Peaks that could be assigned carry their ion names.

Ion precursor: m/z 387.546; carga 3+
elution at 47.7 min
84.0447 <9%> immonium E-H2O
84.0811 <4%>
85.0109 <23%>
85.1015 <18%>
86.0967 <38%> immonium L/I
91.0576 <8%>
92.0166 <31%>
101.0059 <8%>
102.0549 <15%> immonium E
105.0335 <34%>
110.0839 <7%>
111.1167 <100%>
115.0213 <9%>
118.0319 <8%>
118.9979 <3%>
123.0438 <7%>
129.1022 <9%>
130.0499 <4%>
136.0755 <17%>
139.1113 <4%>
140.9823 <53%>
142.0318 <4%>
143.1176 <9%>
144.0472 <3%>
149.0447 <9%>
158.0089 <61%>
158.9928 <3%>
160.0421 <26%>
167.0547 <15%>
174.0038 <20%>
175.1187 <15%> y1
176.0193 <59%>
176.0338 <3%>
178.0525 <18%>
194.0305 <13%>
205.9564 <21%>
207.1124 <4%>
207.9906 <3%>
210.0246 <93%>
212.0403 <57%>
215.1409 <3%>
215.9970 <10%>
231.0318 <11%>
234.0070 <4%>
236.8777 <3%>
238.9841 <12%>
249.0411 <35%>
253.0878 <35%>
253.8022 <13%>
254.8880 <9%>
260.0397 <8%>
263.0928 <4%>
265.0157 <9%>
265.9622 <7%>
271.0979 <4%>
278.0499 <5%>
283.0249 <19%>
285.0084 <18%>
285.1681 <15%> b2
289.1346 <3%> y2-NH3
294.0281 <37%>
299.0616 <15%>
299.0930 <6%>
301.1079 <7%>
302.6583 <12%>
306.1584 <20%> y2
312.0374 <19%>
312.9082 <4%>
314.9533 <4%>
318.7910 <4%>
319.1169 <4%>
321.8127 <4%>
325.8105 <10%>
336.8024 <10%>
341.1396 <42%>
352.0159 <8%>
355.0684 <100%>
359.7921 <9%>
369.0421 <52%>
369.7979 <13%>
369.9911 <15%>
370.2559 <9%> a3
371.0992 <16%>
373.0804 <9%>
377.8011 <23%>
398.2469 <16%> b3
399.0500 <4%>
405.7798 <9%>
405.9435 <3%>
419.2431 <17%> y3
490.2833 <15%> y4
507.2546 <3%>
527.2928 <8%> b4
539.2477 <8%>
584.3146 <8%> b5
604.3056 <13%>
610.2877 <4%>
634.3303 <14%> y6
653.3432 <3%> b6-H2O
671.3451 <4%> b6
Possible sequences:
1) RQLEGSAIMR 0.90
Mods: none; Chemical formula: C47H85N17O15S; Monoisotopic mass: 1159.6132 Da; Bonds covered: 8 of 9; Measured neutral mass: 1159.616 Da

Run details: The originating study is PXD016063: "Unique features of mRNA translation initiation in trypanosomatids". The study's record names Leishmania tarentolae and Trypanosoma cruzi strain CL Brener. Digest: trypsin. The mass spectrometer was Q Exactive.